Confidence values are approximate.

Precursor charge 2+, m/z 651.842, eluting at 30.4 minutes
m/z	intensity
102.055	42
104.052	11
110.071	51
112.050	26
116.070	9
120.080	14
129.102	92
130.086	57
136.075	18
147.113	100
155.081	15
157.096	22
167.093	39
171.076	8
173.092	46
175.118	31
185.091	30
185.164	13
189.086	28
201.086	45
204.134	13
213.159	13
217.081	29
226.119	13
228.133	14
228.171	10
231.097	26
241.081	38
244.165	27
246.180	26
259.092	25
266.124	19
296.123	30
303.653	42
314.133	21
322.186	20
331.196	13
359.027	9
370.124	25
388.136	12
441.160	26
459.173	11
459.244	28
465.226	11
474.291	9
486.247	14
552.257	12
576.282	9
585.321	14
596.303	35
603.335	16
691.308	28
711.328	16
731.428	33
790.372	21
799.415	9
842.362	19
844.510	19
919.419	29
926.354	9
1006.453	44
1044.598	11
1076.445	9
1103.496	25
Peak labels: 147.113 y1; 129.102 y1-H2O; 130.086 y1-NH3; 102.055 a1; 241.081 b2-H2O; 731.428 y6; 246.180 y2; 441.160 b4-H2O; 231.097 a2; 259.092 b2; 370.124 b3-H2O; 844.510 y7; 603.335 y5; 585.321 y5-H2O; 388.136 b3; 1044.598 y9; 459.173 b4; 228.171 y2-H2O; 474.291 y4
First choice: EEEAIKEEVVK
Probability: 0.99
Calculated monoisotopic mass: 1301.6715 Da
Matched intensity: 37%
Bonds covered: 8 of 10
Protein: Cell cycle and apoptosis regulator protein 2 (CCAR2, Q8N163)
Probably mixed in: AEPSEVDMNSPK, charge 2, m/z 652.29; its peaks: 201.086 b2; 244.165 y2; 331.196 y3; 576.282 y5; 691.308 y6; 790.372 y7; 919.419 y8; 1006.453 y9; 1103.496 y10

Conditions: The study's record names Caenorhabditis elegans and Homo sapiens. The protein sample was treated with trypsin for digestion. Instrument: Q Exactive HF (fragmentation by HCD).